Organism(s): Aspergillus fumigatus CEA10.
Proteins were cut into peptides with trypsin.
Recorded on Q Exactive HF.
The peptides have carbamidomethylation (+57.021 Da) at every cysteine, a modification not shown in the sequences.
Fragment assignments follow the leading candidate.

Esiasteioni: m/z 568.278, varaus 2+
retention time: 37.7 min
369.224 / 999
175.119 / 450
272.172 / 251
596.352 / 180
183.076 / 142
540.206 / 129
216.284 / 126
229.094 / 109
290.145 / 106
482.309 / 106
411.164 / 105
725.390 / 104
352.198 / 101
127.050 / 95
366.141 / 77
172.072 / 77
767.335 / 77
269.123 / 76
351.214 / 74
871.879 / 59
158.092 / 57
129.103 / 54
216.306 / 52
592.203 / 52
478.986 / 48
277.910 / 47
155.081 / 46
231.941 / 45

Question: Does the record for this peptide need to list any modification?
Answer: Yes, record cyclisation to pyroglutamate on the N-terminus.

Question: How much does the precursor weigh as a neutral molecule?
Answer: Evaluating 2 × (m/z − 1.00728) gives 1134.541 Da.

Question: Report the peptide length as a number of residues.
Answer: 11 residues in total.

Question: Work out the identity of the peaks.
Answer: 155.08 = a2, 158.09 = y1-NH3, 172.07 = int(GN), 175.12 = y1, 183.08 = b2, 229.09 = int(GGN), 272.17 = y2, 351.21 = y3-H2O, 352.20 = y3-NH3, 369.22 = y3, 411.16 = b5, 482.31 = y4, 540.21 = b6, 596.35 = y5, 725.39 = y6, 767.34 = b8

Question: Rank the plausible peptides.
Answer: (pyro)-QAGGNENLPPR
Confidence in the match: 99%

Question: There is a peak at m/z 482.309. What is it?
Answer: The peak at m/z 482.309 comes from y4, that is, the last 4 residues (LPPR), charge 1+.

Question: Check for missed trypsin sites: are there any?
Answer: None were missed.

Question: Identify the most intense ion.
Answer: Peak at m/z 369.224, assigned y3: the last 3 residues (PPR), charge 1+.

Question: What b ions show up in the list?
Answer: b2, b5, b6 and b8.